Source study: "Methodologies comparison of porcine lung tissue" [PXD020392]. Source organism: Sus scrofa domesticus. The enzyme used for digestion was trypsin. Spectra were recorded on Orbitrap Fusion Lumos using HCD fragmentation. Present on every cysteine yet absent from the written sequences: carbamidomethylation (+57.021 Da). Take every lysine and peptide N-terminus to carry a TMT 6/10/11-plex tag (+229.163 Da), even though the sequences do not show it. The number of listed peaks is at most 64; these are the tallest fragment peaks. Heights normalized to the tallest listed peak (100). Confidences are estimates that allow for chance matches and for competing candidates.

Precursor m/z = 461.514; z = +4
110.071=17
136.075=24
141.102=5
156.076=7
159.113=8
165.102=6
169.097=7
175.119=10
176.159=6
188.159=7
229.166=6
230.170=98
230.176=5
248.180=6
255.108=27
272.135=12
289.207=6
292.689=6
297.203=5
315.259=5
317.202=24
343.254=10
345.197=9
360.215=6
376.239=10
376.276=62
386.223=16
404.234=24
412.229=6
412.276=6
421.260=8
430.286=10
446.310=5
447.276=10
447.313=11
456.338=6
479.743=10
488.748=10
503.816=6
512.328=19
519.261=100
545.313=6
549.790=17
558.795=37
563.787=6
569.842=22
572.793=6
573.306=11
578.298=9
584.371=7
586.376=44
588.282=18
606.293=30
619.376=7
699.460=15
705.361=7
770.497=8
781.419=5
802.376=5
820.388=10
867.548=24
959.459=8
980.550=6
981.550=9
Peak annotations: {"376.276": "y1 +K", "586.376": "y3 +N(-nh3)L", "699.460": "y4 +L", "770.497": "y5 +A", "867.548": "y6 +P", "512.328": "y7(2+) +R", "569.842": "y8(2+) +D", "619.376": "y9(2+) +V", "317.202": "b1 +S", "404.234": "b2 +S", "519.261": "b3 +D", "606.293": "b4 +S", "705.361": "b5 +V", "820.388": "b6 +D", "488.748": "b7(2+) +R", "572.793": "b9(2+) +PA", "503.816": "y7-NH3(2+)", "386.223": "b2-H2O", "588.282": "b4-H2O", "802.376": "b6-H2O", "959.459": "b7-NH3", "479.743": "b7-H2O(2+)", "563.787": "b9-H2O(2+)", "289.207": "a1", "376.239": "a2", "578.298": "a4", "141.102": "int. PA-CO", "169.097": "int. PA", "272.135": "int. DR", "230.170": "tag ion"}
Sequence: SSDSVDRPALN(-nh3)LK
Match confidence: leaning
Could also be: -
Neutral mass: 1842.027 Da